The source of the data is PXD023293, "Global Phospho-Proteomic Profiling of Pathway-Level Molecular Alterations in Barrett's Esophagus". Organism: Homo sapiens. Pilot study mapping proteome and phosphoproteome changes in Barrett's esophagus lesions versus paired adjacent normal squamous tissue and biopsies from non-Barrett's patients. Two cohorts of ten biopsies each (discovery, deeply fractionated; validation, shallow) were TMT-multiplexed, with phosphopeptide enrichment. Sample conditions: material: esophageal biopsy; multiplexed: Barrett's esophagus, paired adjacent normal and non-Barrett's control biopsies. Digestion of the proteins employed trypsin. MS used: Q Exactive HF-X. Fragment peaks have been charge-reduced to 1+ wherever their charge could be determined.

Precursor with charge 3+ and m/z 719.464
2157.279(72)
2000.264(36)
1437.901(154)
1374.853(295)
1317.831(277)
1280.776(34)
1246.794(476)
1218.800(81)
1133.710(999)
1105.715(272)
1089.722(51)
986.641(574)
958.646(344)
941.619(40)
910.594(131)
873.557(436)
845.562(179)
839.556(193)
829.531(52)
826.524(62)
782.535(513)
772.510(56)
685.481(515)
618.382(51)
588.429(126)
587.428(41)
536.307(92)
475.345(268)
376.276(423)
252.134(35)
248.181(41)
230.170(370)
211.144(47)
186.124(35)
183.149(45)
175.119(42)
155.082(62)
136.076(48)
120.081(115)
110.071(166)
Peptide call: [+229.1629]-K[+229.1629]QGTIFLAGPPLVK[+229.1629], firm, 99%
Modified residues: a TMT 6/10/11-plex tag on the N-terminus, a TMT 6/10/11-plex tag on K1 and a TMT 6/10/11-plex tag on K14 | Molecular formula: C94[13C]12H177N20[15N]3O23 | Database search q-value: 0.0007 | Protein's organism: Homo sapiens
Fragment ions: [(1133.71, "b6"), (986.64, "b5"), (685.48, "y4"), (782.54, "y5"), (1246.79, "b7"), (873.56, "b4"), (376.28, "y1"), (230.17, "cleaved tag"), (958.65, "a5"), (1374.85, "b9"), (1317.83, "b8"), (1105.72, "a6"), (475.35, "y2"), (839.56, "y6"), (845.56, "a4"), (910.59, "y7"), (588.43, "y3"), (120.08, "imm(F)"), (1218.80, "a7"), (155.08, "int GP"), (772.51, "b3"), (211.14, "int PL"), (183.15, "int PL-CO"), (587.43, "b1"), (252.13, "int GPP")]